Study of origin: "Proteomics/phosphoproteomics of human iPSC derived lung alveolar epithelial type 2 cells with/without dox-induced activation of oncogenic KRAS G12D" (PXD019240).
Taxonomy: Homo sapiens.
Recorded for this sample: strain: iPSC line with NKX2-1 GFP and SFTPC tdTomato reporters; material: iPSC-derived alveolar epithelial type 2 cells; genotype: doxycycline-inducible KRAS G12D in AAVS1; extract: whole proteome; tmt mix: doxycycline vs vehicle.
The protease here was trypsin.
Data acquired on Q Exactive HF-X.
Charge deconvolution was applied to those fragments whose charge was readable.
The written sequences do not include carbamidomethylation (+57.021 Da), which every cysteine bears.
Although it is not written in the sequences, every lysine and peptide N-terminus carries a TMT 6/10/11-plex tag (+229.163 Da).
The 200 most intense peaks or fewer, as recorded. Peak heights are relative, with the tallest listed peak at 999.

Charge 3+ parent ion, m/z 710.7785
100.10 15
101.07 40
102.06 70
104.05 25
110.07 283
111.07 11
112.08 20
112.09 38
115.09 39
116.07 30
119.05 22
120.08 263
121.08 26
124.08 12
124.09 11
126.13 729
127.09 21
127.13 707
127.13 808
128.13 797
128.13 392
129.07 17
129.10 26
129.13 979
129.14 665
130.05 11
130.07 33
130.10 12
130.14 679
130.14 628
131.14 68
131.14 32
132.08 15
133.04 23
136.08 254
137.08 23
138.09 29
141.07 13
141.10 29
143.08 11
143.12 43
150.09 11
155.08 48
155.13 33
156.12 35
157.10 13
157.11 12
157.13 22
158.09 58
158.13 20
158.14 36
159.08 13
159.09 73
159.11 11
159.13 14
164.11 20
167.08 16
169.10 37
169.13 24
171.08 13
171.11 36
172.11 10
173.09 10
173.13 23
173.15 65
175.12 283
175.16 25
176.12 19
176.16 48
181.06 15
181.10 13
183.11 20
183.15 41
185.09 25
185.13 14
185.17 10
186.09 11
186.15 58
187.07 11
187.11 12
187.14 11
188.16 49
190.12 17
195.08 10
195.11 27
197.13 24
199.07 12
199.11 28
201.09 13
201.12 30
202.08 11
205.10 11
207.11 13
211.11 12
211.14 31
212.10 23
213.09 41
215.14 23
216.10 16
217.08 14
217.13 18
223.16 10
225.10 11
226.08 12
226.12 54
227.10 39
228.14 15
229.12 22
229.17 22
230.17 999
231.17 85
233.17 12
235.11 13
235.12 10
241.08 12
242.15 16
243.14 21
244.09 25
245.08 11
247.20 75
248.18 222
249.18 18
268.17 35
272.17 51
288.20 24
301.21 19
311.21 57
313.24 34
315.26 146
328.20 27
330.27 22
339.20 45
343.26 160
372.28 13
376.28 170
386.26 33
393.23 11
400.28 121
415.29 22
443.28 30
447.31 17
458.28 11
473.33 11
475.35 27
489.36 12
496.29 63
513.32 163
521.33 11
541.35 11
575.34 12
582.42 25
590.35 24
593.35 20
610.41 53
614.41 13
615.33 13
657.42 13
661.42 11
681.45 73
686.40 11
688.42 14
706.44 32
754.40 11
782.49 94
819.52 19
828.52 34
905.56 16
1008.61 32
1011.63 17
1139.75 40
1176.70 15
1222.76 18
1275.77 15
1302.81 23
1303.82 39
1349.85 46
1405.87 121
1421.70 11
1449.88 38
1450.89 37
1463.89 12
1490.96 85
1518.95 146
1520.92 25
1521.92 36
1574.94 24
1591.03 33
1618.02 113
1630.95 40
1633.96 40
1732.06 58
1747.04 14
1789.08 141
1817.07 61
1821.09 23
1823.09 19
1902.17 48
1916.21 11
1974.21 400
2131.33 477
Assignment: LGPLAFYKGLVPAGIR
Confidence in the match: 99%
PTMs: only the fixed ones
Monoisotopic mass: 2129.3131 Da
Matched intensity: 67%
Bond coverage: 12 of 15
Source protein: Mitochondrial dicarboxylate carrier (SLC25A10, Q9UBX3)
Location: 247-262
Neutral mass: 2129.314 Da
Ions assigned: 230.17 whole tag, 129.13 tag reporter, 127.13 tag reporter, 128.13 tag reporter, 126.13 tag reporter, 127.13 tag reporter, 130.14 tag reporter, 129.14 tag reporter, 130.14 tag reporter, 128.13 tag reporter, 175.12 y1, 120.08 immonium F, 136.08 immonium Y, 513.32 y5, 343.26 b1, 1518.95 b10, 315.26 a1, 1405.87 b9, 400.28 b2, 1618.02 b11, 782.49 y8, 231.17 whole tag iso1, 1490.96 a10, 681.45 b5, 131.14 tag reporter, 496.29 y5-NH3, 158.09 y1-NH3, 226.12 int(PAG), 610.41 b4, 339.20 int(GPLA), 1139.75 y9, 112.09 immonium R-NH3, 1449.88 y11, 1450.89 y11 iso1, 1521.92 y12 iso1, 268.17 int(GPL), 828.52 b6, 131.14 tag reporter, 328.20 y3-NH3, 121.08 immonium F iso1, 582.42 a4, 1520.92 y12, 288.20 y2, 137.08 immonium Y iso1, 1302.81 y10, 176.12 y1 iso1, 242.15 int(AGI), 372.28 a2, 157.11 y1-H2O